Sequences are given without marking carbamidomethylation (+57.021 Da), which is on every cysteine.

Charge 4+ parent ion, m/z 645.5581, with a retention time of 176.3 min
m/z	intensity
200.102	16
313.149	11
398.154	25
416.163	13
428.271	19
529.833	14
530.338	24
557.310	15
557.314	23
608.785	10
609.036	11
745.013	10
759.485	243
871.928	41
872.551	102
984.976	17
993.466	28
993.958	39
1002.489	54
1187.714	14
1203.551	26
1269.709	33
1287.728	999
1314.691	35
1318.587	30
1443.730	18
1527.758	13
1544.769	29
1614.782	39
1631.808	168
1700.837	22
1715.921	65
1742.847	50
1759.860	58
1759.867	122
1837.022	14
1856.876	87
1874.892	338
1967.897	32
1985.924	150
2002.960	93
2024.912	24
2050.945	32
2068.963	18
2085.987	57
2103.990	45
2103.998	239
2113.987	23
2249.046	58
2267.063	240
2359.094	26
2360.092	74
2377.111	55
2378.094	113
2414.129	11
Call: [Acetyl]-AAQYTQDQSTEFRPELDEPRR (confidence 99%)
Calculated monoisotopic mass: 2578.2048 Da | Error: -0.6 ppm | Matched intensity: 49% | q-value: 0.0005 | From protein: Dehydrin (LOC112282923, A9U2L3) | Protein positions: 2-22 | Protein's organism: Physcomitrium patens | Stretches of unproven order: A1-Q3, F12-D17, P19-R21
What each peak is: 1874.892: y15, 2267.063: y18, 2103.998: y17, 1631.808: y13, 1985.924: y16-17, 1759.867: y14, 2378.094: y19-17, 2002.960: y16, 1856.876: y15-18, 2249.046: y18-18, 2085.987: y17-18, 2377.111: y19-18, 1742.847: y14-17, 871.928: y14-17(2+), 1614.782: y13-17, 1314.691: y10, 1544.769: y12, 993.466: y16-17(2+), 557.314: y4, 428.271: y3, 1443.730: y11, 200.102: internal AQ, 1527.758: y12-17, 313.149: b3

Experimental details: Species: Physcomitrium patens. The proteins had been digested by trypsin. Mass spectrometer: LTQ Orbitrap Velos.